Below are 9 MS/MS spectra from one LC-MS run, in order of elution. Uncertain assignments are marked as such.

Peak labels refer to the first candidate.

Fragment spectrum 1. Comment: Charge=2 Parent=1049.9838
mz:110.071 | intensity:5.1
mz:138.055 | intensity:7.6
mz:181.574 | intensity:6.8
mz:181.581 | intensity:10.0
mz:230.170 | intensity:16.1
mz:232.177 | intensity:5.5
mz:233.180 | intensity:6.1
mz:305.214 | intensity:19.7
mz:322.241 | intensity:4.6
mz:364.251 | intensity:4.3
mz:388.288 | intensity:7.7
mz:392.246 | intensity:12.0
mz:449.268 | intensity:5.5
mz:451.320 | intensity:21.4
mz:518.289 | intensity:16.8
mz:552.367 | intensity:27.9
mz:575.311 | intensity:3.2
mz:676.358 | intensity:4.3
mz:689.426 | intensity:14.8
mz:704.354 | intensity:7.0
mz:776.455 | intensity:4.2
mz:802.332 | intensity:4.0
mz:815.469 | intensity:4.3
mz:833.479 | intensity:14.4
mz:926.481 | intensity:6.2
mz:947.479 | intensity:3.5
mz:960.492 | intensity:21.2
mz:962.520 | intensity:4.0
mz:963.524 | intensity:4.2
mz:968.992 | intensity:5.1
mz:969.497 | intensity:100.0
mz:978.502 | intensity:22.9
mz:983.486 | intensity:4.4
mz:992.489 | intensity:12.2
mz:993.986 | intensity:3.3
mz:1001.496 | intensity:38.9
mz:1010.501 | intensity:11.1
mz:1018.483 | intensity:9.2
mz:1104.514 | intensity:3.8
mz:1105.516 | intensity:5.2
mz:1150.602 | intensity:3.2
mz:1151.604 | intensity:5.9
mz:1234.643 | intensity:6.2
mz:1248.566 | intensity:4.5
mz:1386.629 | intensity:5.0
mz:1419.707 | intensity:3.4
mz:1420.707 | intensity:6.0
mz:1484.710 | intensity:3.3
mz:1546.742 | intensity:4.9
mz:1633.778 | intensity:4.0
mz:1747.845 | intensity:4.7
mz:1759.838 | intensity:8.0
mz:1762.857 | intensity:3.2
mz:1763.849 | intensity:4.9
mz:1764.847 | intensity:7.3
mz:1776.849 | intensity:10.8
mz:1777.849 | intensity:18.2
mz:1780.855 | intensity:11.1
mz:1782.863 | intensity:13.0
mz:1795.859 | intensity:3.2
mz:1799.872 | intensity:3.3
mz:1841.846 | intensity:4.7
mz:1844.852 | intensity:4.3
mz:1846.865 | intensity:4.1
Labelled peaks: 451.32: y1 +K[TMTpro], 552.37: y2 +T, 689.43: y3 +H, 776.46: y4 +S, 833.48: y5 +G, 962.52: y6 +E, 1150.60: y8 +TS, 392.25: b1 +[TMTpro]-S, 449.27: b2 +G, 802.33: b5 +S[Phospho]GE, 815.47: y5-H2O, 1419.71: y11-CH4SO, 518.29: b3-H3PO4, 575.31: b4-H3PO4, 704.35: b5-H3PO4, 364.25: a1, 110.07: immonium H, 305.21: cleaved tag, 963.52: y6 isotope
Possible peptides:
- [TMTpro]-SGS[Phospho]GEM[Oxidation]TSEGSHTK[TMTpro] - 0.99
Share of listed intensity explained: 28% | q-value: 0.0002 | Measured neutral mass: 2097.953 Da

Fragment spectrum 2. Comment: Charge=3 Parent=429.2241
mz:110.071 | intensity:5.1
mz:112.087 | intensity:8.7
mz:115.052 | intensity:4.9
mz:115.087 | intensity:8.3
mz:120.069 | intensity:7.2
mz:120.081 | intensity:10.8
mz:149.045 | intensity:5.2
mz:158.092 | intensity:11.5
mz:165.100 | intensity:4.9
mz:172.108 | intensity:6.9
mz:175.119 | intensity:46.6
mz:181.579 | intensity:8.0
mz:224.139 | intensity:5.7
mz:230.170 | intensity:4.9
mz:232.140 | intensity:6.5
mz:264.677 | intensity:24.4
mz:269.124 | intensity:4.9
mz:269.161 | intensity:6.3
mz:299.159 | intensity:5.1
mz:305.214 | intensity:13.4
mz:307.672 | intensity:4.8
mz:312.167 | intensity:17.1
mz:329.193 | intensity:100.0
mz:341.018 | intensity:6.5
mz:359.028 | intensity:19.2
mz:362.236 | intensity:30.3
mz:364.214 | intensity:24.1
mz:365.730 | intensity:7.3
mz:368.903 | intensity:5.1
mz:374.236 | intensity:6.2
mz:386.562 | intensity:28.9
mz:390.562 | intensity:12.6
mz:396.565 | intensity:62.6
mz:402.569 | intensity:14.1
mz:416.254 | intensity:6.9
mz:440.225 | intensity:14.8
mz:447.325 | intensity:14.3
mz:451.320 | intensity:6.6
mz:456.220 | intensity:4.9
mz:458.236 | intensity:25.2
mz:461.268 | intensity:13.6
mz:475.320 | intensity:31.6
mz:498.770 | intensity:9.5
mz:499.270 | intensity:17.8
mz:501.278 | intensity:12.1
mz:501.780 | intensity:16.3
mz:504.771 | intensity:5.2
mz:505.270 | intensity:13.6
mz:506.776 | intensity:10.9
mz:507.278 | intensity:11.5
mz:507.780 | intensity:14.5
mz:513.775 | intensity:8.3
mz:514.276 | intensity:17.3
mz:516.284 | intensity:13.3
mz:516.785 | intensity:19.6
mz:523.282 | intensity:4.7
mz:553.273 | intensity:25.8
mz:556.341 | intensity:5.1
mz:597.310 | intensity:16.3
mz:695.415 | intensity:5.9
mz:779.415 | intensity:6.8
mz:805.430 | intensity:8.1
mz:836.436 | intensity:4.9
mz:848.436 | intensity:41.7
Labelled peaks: 175.12: y1 +R, 232.14: y2 +G, 329.19: y3 +P, 165.10: y3++, 458.24: y4 +E, 307.67: y5++ +R, 364.21: y6++ +L, 158.09: y1-NH3, 312.17: y3-NH3, 440.23: y4-H2O, 597.31: y5-NH3, 299.16: y5-NH3++, 461.27: b2-H3PO4, 365.73: b4-H3PO4++, 396.57: p-H3PO4+++, 112.09: immonium R-NH3, 305.21: cleaved tag
Possible peptides:
- [TMTpro]-SS[Phospho]LREPGR - 0.55
- [TMTpro]-S[Phospho]SLREPGR - 0.45
Localization is not certain.
Measured neutral mass: 1284.650 Da

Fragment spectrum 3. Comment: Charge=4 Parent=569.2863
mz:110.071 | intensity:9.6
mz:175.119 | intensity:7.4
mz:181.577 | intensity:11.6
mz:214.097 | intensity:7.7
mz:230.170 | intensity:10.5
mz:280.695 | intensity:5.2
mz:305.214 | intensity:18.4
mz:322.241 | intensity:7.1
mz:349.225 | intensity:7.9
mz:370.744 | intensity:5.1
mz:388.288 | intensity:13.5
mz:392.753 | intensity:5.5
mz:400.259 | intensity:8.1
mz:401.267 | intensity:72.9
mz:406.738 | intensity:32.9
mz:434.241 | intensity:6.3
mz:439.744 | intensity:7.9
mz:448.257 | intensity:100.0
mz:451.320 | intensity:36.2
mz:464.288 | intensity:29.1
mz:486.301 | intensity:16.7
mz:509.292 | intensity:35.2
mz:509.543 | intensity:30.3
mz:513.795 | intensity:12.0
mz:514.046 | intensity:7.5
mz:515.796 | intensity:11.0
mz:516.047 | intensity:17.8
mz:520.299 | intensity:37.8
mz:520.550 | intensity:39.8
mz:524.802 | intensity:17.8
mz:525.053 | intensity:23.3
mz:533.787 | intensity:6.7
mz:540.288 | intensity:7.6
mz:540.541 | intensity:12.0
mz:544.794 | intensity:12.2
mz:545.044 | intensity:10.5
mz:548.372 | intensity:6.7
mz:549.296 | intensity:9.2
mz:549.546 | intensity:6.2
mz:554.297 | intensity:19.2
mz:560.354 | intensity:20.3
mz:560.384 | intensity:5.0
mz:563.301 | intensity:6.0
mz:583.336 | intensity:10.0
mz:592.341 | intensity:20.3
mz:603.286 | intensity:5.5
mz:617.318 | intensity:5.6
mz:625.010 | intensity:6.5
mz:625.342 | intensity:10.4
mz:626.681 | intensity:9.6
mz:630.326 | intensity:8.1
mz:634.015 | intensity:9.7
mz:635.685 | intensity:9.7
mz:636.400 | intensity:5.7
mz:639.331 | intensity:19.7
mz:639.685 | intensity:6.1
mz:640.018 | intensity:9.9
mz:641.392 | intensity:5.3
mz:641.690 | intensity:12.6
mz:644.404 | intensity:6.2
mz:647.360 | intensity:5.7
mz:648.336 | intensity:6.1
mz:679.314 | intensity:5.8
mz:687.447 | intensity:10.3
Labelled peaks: 451.32: y1 +K[TMTpro], 401.27: y4++ +PPR, 560.38: b2 +[TMTpro]-VR, 280.70: b2++, 349.23: b3++ +H, 406.74: b4++ +D, 603.29: b7++ +T[Phospho]PD, 687.45: y3-NH3, 392.75: y4-NH3++, 486.30: y6-H3PO4++, 592.34: y8-H3PO4++, 448.26: b5-H3PO4++, 554.30: b7-H3PO4++, 544.79: p-H3PO4++++, 110.07: immonium H, 305.21: cleaved tag, 545.04: p-H3PO4++++ isotope
Possible peptides:
- [TMTpro]-VRHDT[Phospho]PDTS[Phospho]PPRK[TMTpro] - 0.85
- [TMTpro]-VRHDT[Phospho]PDT[Phospho]SPPRK[TMTpro] - 0.10
Localization is not certain.
Share of listed intensity explained: 40% | Measured neutral mass: 2273.116 Da

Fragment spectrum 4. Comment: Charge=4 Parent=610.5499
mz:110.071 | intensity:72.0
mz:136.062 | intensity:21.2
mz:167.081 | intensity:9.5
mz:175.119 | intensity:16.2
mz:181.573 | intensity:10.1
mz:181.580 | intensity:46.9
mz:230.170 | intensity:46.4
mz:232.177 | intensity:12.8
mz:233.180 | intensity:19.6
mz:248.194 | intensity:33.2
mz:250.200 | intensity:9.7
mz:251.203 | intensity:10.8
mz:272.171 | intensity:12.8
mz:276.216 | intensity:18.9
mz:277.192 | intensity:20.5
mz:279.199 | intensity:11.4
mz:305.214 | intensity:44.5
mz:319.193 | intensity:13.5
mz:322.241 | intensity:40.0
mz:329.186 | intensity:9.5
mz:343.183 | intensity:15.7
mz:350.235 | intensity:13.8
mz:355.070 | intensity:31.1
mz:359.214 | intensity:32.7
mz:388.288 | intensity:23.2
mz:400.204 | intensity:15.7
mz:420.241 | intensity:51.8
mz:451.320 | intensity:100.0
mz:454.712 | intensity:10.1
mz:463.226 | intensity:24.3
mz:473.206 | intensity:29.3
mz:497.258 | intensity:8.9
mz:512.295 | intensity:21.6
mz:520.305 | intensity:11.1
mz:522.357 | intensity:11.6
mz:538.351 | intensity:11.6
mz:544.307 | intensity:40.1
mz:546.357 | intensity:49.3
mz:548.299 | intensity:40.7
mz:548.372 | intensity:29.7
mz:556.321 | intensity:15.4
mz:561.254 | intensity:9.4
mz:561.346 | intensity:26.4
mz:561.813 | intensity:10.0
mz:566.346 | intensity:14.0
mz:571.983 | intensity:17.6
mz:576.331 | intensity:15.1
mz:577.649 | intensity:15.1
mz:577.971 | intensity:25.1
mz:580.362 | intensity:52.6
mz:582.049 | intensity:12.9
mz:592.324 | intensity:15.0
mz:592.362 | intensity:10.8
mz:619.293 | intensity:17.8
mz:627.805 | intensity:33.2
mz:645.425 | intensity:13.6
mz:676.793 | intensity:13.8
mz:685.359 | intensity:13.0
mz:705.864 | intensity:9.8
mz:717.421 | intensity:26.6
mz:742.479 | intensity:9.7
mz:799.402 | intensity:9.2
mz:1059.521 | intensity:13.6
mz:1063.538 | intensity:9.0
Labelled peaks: 451.32: y1 +K[TMTpro], 580.36: y2 +E, 717.42: y3 +H, 359.21: y3++, 544.31: y7++, 420.24: b1 +[TMTpro]-D, 548.30: b2 +Q, 685.36: b3 +H, 343.18: b3++, 799.40: b4 +N, 400.20: b4++, 676.79: b9++, 463.23: b6-H3PO4++, 627.81: b9-H3PO4++, 520.31: a2, 110.07: immonium H, 305.21: cleaved tag
Possible peptides:
- [TMTpro]-DQHNGS[Phospho]LTDPSSVHEK[TMTpro] - 0.95
Share of listed intensity explained: 41% | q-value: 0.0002 | Measured neutral mass: 2438.170 Da

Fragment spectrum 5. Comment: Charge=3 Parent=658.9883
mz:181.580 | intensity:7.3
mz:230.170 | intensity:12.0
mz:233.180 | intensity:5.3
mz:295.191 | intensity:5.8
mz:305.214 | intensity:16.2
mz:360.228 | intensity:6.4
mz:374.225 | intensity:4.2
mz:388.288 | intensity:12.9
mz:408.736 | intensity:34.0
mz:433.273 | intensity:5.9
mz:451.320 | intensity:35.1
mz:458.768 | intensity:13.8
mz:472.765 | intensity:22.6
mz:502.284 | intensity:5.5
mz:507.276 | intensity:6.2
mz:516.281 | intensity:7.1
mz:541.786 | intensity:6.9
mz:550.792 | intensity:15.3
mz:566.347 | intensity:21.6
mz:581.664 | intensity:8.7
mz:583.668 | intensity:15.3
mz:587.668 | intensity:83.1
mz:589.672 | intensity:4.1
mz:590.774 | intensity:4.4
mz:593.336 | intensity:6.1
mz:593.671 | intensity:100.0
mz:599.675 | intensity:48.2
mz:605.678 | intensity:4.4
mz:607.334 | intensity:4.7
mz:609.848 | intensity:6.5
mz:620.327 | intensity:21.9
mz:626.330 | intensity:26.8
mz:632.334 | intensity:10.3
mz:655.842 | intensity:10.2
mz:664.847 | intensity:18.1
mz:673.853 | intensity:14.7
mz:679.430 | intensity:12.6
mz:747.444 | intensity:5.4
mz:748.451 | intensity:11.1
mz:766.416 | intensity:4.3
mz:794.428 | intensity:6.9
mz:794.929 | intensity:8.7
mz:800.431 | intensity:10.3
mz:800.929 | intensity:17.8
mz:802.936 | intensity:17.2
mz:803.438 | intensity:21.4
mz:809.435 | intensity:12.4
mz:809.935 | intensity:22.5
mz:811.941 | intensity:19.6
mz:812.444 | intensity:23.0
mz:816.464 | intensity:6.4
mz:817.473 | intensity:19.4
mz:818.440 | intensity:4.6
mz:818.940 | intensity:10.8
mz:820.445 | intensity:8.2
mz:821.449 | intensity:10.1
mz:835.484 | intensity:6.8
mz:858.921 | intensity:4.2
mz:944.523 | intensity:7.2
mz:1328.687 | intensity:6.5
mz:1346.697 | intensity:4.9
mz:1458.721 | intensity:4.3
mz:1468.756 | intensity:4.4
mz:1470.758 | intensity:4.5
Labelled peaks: 451.32: y1 +K[TMTpro], 566.35: y2 +D, 679.43: y3 +L, 433.27: b1 +[TMTpro]-Q, 295.19: b2++ +R, 747.44: b4 +SA, 374.23: b4++, 748.45: y4-H3PO4, 835.48: y5-H3PO4, 816.46: b5-H3PO4, 408.74: b5-H3PO4++, 944.52: b6-H3PO4, 472.77: b6-H3PO4++, 516.28: b7-H3PO4++, 626.33: p-H3PO4+++, 305.21: cleaved tag
Possible peptides:
- [TMTpro]-QRSAS[Phospho]QSS[Phospho]LDK[TMTpro] - 0.95
Share of listed intensity explained: 25% | Measured neutral mass: 1973.943 Da

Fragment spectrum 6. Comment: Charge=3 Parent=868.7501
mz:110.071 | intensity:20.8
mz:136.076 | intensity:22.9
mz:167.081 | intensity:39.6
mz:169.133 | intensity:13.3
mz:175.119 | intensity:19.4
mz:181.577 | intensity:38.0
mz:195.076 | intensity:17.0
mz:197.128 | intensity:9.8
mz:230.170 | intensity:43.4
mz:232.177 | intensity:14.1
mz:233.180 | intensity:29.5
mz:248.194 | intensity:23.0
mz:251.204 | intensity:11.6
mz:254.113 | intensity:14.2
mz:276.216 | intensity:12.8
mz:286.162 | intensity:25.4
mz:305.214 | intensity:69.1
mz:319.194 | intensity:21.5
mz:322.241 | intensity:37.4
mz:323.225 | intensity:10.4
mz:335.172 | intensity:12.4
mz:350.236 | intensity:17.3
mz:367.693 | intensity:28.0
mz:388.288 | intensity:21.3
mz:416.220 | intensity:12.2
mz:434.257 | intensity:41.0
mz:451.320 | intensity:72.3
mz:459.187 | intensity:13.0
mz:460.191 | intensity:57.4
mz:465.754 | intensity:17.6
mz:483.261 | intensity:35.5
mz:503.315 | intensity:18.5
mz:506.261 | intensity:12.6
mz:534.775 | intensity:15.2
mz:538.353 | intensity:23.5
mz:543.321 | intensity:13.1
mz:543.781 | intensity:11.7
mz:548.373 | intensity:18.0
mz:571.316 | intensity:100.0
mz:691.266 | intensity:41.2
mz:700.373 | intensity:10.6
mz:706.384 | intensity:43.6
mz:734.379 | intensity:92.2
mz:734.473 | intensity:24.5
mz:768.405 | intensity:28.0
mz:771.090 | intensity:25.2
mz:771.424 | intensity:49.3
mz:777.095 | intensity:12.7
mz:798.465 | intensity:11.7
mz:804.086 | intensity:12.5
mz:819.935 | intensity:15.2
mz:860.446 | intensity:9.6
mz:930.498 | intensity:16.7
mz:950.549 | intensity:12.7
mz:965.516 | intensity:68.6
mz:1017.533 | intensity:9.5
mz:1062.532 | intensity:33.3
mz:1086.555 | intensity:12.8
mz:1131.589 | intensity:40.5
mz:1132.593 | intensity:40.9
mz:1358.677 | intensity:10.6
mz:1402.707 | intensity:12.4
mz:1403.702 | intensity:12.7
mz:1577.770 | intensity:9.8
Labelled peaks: 175.12: y1 +R, 700.37: y7, 965.52: y10 +PPA, 483.26: y10++, 434.26: b1 +[TMTpro]-E, 571.32: b2 +H, 286.16: b2++, 734.38: b3 +Y, 367.69: b3++, 416.22: b4++ +P, 930.50: b5 +V, 465.75: b5++, 1017.53: b6 +S, 1131.59: y12-H2O, 1402.71: y15-H2O, 1403.70: y15-NH3, 1086.56: b7-H3PO4, 543.78: b7-H3PO4++, 543.32: a2, 706.38: a3, 169.13: PV-CO internal, 197.13: PV internal, 110.07: immonium H, 136.08: immonium Y, 305.21: cleaved tag, 1132.59: y12-H2O isotope
Possible peptides:
- [TMTpro]-EHYPVSS[Phospho]PSSPSPPAQPGGVSR - 0.45
- [TMTpro]-EHYPVSSPSSPS[Phospho]PPAQPGGVSR - 0.45
- [TMTpro]-EHYPVSSPSS[Phospho]PSPPAQPGGVSR - 0.05
Localization is not certain.
Measured neutral mass: 2603.228 Da

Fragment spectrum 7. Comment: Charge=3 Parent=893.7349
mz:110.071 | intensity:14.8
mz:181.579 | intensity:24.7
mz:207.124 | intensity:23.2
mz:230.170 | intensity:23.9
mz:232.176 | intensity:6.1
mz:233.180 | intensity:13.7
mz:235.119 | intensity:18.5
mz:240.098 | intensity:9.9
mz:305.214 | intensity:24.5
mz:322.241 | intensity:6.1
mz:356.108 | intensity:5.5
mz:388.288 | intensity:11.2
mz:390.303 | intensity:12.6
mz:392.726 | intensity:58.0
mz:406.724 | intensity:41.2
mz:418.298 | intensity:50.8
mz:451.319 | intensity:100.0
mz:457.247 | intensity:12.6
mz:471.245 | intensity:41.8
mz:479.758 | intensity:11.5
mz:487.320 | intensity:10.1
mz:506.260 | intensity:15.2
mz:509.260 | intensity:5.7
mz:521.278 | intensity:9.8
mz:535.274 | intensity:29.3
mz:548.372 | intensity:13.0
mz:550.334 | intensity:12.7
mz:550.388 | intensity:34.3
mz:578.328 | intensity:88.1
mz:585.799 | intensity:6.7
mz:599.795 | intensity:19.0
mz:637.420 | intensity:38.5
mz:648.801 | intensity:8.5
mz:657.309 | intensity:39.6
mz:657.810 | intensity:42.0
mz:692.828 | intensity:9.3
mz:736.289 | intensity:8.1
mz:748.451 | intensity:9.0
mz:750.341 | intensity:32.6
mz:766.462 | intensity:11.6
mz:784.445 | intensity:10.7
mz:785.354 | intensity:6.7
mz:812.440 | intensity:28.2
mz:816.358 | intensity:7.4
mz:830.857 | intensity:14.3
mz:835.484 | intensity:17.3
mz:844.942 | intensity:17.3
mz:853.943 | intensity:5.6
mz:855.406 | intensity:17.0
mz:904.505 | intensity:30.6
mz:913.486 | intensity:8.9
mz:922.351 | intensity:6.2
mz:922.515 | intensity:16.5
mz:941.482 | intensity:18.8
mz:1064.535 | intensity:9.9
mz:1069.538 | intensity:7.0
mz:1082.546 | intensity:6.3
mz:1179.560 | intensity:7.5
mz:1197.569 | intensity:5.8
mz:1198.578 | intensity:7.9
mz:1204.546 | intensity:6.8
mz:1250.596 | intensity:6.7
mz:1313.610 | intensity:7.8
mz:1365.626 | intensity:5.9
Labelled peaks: 451.32: y1 +K[TMTpro], 550.39: y2 +V, 637.42: y3 +S, 766.46: y4 +E, 418.30: b1 +[TMTpro]-L, 578.33: b2 +C[Carbamidomethyl], 812.44: b4 +PH, 406.72: b4++, 941.48: b5 +E, 471.25: b5++, 1069.54: b6 +Q, 535.27: b6++, 1198.58: b7 +E, 599.80: b7++, 1313.61: b8 +D, 657.31: b8++, 692.83: b9++ +A, 750.34: b10++ +D, 748.45: y4-H2O, 835.48: y5-H3PO4, 922.52: y6-H3PO4, 1082.55: y7-H3PO4, 1197.57: y8-H3PO4, 648.80: b8-NH3++, 390.30: a1, 550.33: a2, 784.45: a4, 913.49: a5, 207.12: PH-CO internal, 235.12: PH internal, 736.29: PHEQED internal, 110.07: immonium H, 305.21: cleaved tag, 657.81: b8++ isotope
Possible peptides:
- [TMTpro]-LC[Carbamidomethyl]PHEQEDADC[Carbamidomethyl]SS[Phospho]ESVK[TMTpro] - 0.90
- [TMTpro]-LC[Carbamidomethyl]PHEQEDADC[Carbamidomethyl]S[Phospho]SESVK[TMTpro] - 0.05
Localization is not certain.
Share of listed intensity explained: 69% | Measured neutral mass: 2678.183 Da

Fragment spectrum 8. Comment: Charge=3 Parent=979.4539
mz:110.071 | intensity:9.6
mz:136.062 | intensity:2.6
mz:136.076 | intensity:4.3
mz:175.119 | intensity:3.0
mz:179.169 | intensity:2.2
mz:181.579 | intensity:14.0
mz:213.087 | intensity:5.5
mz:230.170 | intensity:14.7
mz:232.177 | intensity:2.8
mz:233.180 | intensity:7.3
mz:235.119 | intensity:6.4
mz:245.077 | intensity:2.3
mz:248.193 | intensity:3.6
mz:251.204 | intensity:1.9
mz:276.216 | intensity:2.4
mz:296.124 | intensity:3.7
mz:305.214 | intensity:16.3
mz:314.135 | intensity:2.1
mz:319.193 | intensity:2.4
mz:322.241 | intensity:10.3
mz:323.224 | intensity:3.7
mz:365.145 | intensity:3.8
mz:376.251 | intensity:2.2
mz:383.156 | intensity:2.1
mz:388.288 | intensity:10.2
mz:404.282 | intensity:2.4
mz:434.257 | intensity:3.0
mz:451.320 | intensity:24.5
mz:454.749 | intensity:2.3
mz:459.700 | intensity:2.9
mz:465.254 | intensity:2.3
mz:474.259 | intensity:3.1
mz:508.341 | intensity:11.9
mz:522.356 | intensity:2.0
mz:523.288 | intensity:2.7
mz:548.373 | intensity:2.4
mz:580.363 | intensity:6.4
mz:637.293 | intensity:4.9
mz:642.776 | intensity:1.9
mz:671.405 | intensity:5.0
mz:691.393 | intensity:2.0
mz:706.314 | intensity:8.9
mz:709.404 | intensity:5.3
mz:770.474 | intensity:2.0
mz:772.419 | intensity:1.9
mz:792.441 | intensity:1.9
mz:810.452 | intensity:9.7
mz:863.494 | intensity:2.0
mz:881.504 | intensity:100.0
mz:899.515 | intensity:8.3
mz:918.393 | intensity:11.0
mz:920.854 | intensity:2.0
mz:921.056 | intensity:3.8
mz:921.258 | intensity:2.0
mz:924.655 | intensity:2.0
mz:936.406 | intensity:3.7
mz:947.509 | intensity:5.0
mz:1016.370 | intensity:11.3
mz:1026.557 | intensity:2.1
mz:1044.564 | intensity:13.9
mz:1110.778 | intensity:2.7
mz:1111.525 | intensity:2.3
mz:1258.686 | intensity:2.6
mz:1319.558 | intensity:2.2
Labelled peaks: 451.32: y1 +K[TMTpro], 580.36: y2 +E, 709.40: y3 +E, 810.45: y4 +T, 947.51: y5 +H, 474.26: y5++, 1044.56: y6 +P, 1258.69: y8 +LT, 637.29: b3 +[TMTpro]-GC[Carbamidomethyl]D, 1016.37: b6 +S[Phospho]PD, 691.39: y3-H2O, 792.44: y4-H2O, 465.25: y5-H2O++, 1026.56: y6-H2O, 706.31: b4-H3PO4, 918.39: b6-H3PO4, 296.12: PDT-H2O internal, 314.14: PDT internal, 110.07: immonium H, 136.08: immonium Y, 305.21: cleaved tag
Possible peptides:
- [TMTpro]-GC[Carbamidomethyl]DS[Phospho]PDPDTSYVLTPHTEEK[TMTpro] - 0.98
Share of listed intensity explained: 35% | Measured neutral mass: 2935.340 Da

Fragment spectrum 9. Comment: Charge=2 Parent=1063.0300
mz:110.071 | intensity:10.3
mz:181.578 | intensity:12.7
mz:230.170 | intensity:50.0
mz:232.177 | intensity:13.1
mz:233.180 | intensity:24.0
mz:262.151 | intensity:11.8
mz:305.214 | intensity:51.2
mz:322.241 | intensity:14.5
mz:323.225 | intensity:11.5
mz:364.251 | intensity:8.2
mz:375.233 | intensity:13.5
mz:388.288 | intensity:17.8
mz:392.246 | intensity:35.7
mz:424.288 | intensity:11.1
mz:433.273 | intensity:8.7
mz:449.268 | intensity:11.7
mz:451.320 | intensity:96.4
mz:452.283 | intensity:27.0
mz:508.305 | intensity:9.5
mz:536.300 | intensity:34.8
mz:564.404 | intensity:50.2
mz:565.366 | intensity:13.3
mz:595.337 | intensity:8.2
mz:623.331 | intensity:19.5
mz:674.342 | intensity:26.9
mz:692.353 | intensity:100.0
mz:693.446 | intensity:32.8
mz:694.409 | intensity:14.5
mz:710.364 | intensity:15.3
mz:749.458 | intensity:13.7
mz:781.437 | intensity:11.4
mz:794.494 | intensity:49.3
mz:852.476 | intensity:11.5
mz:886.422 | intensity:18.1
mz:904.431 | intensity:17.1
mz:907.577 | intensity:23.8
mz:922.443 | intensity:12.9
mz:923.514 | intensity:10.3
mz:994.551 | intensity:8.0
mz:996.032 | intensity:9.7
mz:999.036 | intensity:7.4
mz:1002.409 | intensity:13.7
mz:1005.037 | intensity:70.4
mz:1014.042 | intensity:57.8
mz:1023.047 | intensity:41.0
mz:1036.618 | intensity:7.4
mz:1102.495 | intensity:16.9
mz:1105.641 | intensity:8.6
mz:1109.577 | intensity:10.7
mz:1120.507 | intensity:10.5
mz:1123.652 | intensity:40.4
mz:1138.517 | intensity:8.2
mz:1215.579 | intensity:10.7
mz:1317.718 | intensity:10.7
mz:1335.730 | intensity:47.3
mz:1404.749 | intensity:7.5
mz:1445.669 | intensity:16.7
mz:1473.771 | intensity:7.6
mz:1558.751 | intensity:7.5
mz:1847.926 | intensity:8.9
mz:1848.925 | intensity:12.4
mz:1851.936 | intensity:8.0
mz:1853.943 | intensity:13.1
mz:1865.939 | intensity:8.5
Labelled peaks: 451.32: y1 +K[TMTpro], 564.40: y2 +L, 693.45: y3 +E, 794.49: y4 +T, 907.58: y5 +I, 1036.62: y6 +E, 1123.65: y7 +S, 1335.73: y9 +PD, 392.25: b1 +[TMTpro]-S, 449.27: b2 +G, 536.30: b3 +S, 623.33: b4 +S, 1002.41: b7 +S[Phospho]PD, 1105.64: y7-H2O, 1317.72: y9-H2O, 1404.75: y10-H3PO4, 692.35: b5-H3PO4, 904.43: b7-H3PO4, 1120.51: b9-H3PO4, 364.25: a1, 508.31: a3, 595.34: a4, 1014.04: p-H3PO4++, 305.21: cleaved tag
Possible peptides:
- [TMTpro]-SGSSS[Phospho]PDSEITELK[TMTpro] - 0.98
Share of listed intensity explained: 54% | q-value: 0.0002 | Measured neutral mass: 2124.045 Da

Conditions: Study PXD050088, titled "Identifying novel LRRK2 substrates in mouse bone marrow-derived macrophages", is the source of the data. Sample source (organism): Mus musculus. Conditions of this sample: material: bone marrow-derived macrophages. Protease: trypsin. Measured on Orbitrap Eclipse (HCD).